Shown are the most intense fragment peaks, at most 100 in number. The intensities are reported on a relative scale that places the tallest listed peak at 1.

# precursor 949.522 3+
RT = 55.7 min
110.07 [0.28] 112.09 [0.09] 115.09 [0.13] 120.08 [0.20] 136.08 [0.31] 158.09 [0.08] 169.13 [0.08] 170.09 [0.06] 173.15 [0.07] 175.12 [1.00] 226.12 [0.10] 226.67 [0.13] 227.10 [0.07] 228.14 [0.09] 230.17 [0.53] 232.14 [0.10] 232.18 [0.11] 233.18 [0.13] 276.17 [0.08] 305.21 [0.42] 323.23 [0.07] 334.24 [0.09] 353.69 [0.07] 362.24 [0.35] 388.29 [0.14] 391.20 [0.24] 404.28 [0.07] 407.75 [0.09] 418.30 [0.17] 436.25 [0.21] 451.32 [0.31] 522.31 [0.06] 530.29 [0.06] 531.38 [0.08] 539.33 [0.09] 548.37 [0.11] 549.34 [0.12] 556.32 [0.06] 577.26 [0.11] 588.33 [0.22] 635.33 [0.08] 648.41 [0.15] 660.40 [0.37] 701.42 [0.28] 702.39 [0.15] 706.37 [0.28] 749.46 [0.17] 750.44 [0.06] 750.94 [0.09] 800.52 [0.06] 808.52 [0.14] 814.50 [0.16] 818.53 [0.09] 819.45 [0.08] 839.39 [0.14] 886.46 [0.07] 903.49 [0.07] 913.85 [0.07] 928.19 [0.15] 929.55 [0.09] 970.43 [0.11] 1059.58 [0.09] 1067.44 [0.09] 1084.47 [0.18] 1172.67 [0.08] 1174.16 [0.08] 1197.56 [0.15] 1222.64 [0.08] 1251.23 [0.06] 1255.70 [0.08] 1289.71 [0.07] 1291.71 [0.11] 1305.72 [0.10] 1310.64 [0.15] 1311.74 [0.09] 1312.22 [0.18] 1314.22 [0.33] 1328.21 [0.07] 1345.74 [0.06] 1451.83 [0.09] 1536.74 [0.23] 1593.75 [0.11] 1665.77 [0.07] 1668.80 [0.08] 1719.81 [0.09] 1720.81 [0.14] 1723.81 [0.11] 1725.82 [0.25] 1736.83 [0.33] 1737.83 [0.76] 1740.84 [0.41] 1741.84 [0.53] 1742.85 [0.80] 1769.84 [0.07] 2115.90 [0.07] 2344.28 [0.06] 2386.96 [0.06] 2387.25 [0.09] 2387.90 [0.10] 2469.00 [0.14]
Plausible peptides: {"(tmtpro)-MIVTPQSNRPVM(ox)GIVQDTLTAVR": 0.90}
Mods: a TMTpro tag on the N-terminus and oxidation on M12; Theoretical neutral mass: 2845.5479 Da; Matched intensity: 19%; Bond coverage: 8 of 22; Species: Homo sapiens
Explained peaks:
112.09  Imm-R-NH3
158.09  y1-NH3
175.12  y1
305.21  whole tag
436.25  b1
549.34  b2
648.41  b3
660.40  y6
749.46  b4
886.46  y8-NH3
903.49  y8
928.19  precursor-CH4SO^3
1172.67  y11
1255.70  y12-CH4SO
1328.21  b22-NH3^2

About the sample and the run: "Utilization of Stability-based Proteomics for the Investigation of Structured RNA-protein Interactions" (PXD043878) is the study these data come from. The sample under study is from Homo sapiens. The sample: strain: LNCaP; material: nuclear lysate. Protease used: trypsin. Data were collected with HCD fragmentation on Orbitrap Exploris 480.